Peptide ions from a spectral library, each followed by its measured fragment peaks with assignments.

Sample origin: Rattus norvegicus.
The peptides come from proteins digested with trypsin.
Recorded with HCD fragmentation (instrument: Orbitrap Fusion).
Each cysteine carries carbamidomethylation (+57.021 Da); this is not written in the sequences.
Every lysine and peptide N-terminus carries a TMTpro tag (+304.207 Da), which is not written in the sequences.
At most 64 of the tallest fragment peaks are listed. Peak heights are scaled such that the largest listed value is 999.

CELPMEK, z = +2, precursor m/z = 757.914
120.081 194
136.076 166
155.093 65
156.077 67
158.092 67
159.092 69
175.119 226
181.097 95
197.129 82
199.108 76
215.139 181
221.104 105
226.119 75
230.170 447
232.177 116
235.108 68
243.134 85
248.194 115
249.098 234
266.125 153
267.109 252
294.145 87
305.214 438 cleaved tag
310.115 178
322.241 71
323.225 137
327.141 128
348.256 353
358.143 72 internal-PME
376.251 110
377.156 107
388.288 181
395.167 107
437.249 111 a1
438.173 142
451.320 706 y1
452.283 68
455.262 121
457.251 65
465.245 340 b1
472.288 74
503.279 81
544.251 86
566.293 320 a2
579.294 75
580.363 189 y2
594.288 999 b2
619.356 680
650.330 62
679.377 300 a3
707.371 658 b3
711.403 110 y3
730.362 86
808.456 841 y4
830.463 71
921.538 109 y5
935.464 88 b5
965.470 221
1064.505 77 b6
1078.552 173
1354.682 109
1356.692 62
1357.694 86
1359.699 119
Confidence: very high

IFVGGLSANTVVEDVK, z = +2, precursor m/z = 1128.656
120.081 20 imm(F)
173.150 22
175.119 24
179.170 28
197.128 33
198.087 20 internal-NT-H2O
216.098 23 internal-NT
230.170 151
232.177 34
233.180 67
248.194 25
269.124 21
297.156 20 internal-NTV-H2O
304.210 18
304.230 50
305.214 412 cleaved tag
315.166 22 internal-NTV
344.145 22 internal-VED
356.156 31
388.288 48
390.303 556 a1
417.296 42
417.314 19
418.298 999 b1
450.316 27
451.320 534 y1
452.283 33
455.224 29
537.372 122 a2
550.388 488 y2
564.362 23
565.367 635 b2
636.440 90 a3
658.388 38
664.435 327 b3
665.413 149 y3
682.352 19
683.333 25
721.457 135 b4
767.404 51
776.447 35 y4-H2O
778.478 215 b5
794.458 146 y4
860.447 25
863.567 75 a6
866.473 28
891.562 154 b6
893.526 141 y5
960.583 51 b7-H2O
978.594 99 b7
992.594 45 y6
1031.620 53 b8-H2O
1049.631 43 b8
1093.642 36 y7
1163.674 73 b9
1207.682 24 y8
1246.711 29 b10-H2O
1264.722 38 b10
1345.782 29 b11-H2O
1363.790 23 b11
1365.754 24 y10
1462.861 24 b12
1592.883 30 y13
1706.924 25 b14
Confidence: very high

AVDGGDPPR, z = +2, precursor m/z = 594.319
140.082 19
157.108 37 y1-H2O
158.092 58 y1-NH3
175.119 663 y1
177.102 19
192.113 13
195.113 28 internal-PP
212.139 80
213.042 12
213.123 13
230.170 35
233.180 12
254.161 23 y2-H2O
255.145 82 y2-NH3
272.172 60 y2
291.181 10
305.214 36 cleaved tag
307.224 11
309.192 60
333.203 33
348.256 55 a1
351.214 145 y3-H2O
352.198 88 y3-NH3
369.224 999 y3
376.251 163 b1
447.325 15 a2
475.320 55 b2
590.347 107 b3
598.294 36 y6
647.368 12 b4
704.390 23 b5
747.432 13
819.417 158 b6
1032.515 11
Confidence: very high

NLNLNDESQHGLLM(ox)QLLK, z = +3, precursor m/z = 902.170
120.081 18
138.055 34
155.081 17
175.119 21
183.149 22
195.088 48
204.086 15
211.144 22
221.103 16
230.170 90
232.177 16
233.180 46
248.194 20
290.161 21
304.230 16
305.214 132 cleaved tag
308.171 15 internal-HGL
320.160 68
388.287 20
389.185 14 internal-LM(ox)Q
390.303 24
391.262 14 a1
418.298 23
419.257 81 b1
424.287 270
451.201 37
451.282 14
451.319 216 y1
452.282 999
504.346 18 a2
532.341 45 b2
555.328 174
564.314 43
564.404 103 y2
583.323 590
646.384 97 b3
677.487 67 y3
721.372 15
731.474 16 a4
735.369 34 b10++
737.396 20
737.433 14
755.366 18 b11-NH3++
759.468 62 b4
763.879 88 b11++
788.518 19 y4-NH3
805.546 20 y4
806.424 25
815.466 16
820.422 31 b12++
870.966 26
873.511 33 b5
888.583 59 y5-CH4SO
918.484 15
971.511 17 b6-NH3
988.537 66 b6
1001.668 36 y6-CH4SO
1117.579 43 b7
1171.772 30 y8-CH4SO
1204.611 25 b8
1314.659 17 b9-H2O
1332.671 42 b9
1579.788 24
1585.801 17
Confidence: very high